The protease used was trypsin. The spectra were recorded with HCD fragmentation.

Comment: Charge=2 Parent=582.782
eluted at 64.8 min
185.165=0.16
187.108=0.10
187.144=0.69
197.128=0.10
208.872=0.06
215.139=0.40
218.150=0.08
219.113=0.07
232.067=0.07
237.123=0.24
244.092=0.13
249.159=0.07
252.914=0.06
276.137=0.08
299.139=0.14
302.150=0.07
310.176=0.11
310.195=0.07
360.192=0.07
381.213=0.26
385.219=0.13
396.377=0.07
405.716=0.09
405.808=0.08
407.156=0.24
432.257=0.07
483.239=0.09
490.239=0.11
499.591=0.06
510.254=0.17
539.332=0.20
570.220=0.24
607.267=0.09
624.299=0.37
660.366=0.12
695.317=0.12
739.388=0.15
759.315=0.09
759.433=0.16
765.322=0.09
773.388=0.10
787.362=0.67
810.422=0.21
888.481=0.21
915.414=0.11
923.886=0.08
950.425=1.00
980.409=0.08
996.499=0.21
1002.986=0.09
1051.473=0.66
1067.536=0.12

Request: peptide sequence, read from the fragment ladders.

Neutral mass 1163.549 Da (precursor m/z 582.782, 2+).

y series, read from the C-terminus, beginning at water plus a proton (19.018):
y2 218.150: +199.132 = a gap, perhaps A + K
y3 381.213: +163.063 = Y
y4 510.254: +129.041 = E
y5 624.299: +114.045 = N
y6 787.362: +163.063 = Y
y7 950.425: +163.063 = Y
y8 1051.473: +101.048 = T
What remains between the final y ion and the whole peptide (MH+)? 113.08 = L/I

So far the sequence reads LTYYNEY<gap 199.132>, with masses in place of the unread parts. Each L may be isoleucine.

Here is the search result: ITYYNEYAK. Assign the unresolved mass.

AK accounts for the 199.132 gap (calc. 199.132).
Calculated mass 1163.550 Da; observed 1163.549 Da.

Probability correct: 99%
Peak assignments: 950.43: y7; 187.14: a2; 787.36: y6; 1051.47: y8; 215.14: b2; 624.30: y5; 381.21: y3; 407.16: internal YNE; 570.22: internal YYNE; 510.25: y4; 244.09: internal NE; 197.13: b2-H2O; 607.27: y5-NH3; 218.15: y2; 360.19: b3-H2O